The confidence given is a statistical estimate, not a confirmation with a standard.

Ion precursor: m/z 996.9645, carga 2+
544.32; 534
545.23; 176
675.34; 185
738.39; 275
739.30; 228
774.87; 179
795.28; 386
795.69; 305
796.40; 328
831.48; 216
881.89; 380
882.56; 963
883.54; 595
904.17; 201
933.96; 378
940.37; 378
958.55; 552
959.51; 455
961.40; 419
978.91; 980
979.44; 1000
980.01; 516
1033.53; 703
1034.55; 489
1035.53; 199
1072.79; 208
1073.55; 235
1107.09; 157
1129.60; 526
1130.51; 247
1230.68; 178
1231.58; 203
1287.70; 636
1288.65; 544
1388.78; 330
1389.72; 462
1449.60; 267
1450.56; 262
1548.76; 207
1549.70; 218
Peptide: TETLC(cam)TGTGNYGH(cam)GNVVR - leaning
Fragment annotation:
544.32; 534 [y5]
545.23; 176 [y5 M+1]
675.34; 185 [none]
738.39; 275 [y6]
739.30; 228 [none]
774.87; 179 [y14++]
795.28; 386 [none]
795.69; 305 [none]
796.40; 328 [none]
831.48; 216 [y15++]
881.89; 380 [y16++]
882.56; 963 [none]
883.54; 595 [none]
904.17; 201 [none]
933.96; 378 [none]
940.37; 378 [none]
958.55; 552 [y8]
959.51; 455 [none]
961.40; 419 [none]
978.91; 980 [none]
979.44; 1000 [none]
980.01; 516 [none]
1033.53; 703 [none]
1034.55; 489 [none]
1035.53; 199 [b10]
1072.79; 208 [none]
1073.55; 235 [none]
1107.09; 157 [none]
1129.60; 526 [y10]
1130.51; 247 [y10 M+1]
1230.68; 178 [y11]
1231.58; 203 [none]
1287.70; 636 [y12]
1288.65; 544 [y12 M+1]
1388.78; 330 [y13]
1389.72; 462 [none]
1449.60; 267 [b13]
1450.56; 262 [b13 M+1]
1548.76; 207 [y14]
1549.70; 218 [y14 M+1]

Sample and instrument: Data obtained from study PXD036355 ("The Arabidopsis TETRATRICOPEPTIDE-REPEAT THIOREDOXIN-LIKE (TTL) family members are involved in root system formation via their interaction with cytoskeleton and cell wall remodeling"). The sample was taken from Arabidopsis thaliana. Experimental condition: material: seedlings (2-week-old); extract: anti-GFP immunoprecipitate. Proteins were cut into peptides with trypsin. These spectra were measured on Orbitrap Fusion. Fragment m/z values are accurate only to about 0.5.